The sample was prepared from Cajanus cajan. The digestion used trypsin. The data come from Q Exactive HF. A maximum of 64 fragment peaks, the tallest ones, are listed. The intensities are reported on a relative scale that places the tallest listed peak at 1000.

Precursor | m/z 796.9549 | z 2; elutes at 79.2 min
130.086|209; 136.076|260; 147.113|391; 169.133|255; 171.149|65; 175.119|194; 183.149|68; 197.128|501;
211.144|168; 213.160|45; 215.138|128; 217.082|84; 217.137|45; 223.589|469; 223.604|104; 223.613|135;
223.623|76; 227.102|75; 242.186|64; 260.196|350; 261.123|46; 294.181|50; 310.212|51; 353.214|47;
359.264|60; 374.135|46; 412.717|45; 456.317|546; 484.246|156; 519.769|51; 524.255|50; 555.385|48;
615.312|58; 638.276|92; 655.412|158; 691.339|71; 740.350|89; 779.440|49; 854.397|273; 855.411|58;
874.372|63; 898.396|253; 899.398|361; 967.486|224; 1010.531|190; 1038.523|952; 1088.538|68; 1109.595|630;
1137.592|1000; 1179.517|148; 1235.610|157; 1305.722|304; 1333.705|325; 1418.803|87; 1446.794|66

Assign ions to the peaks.
147.113 = y1+ | 260.196 = y2+ | 359.264 = y3+ | 456.317 = y4+ | 555.385 = y5+ | 691.339 = b5+ | 854.397 = b6+ | 967.486 = b7+ | 484.246 = b7++ | 1038.523 = b8+ | 519.769 = b8++ | 1137.592 = b9+ | 1333.705 = b11+ | 1446.794 = b12+ | 130.086 = y1-NH3+ | 242.186 = y2-H2O+ | 1010.531 = a8+ | 1109.595 = a9+ | 1305.722 = a11+ | 1418.803 = a12+ | 169.133 = int VP-CO | 197.128 = int VP | 213.160 = int VI | 310.212 = int PVI | 136.076 = Y immonium

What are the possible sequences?
RIYEEYLAVPVIK
Certainty: 99%

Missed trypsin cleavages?
n = 1; after R1.

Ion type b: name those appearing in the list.
b5, b6, b7, b8, b9, b11 and b12.

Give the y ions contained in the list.
y1, y2, y3, y4 and y5.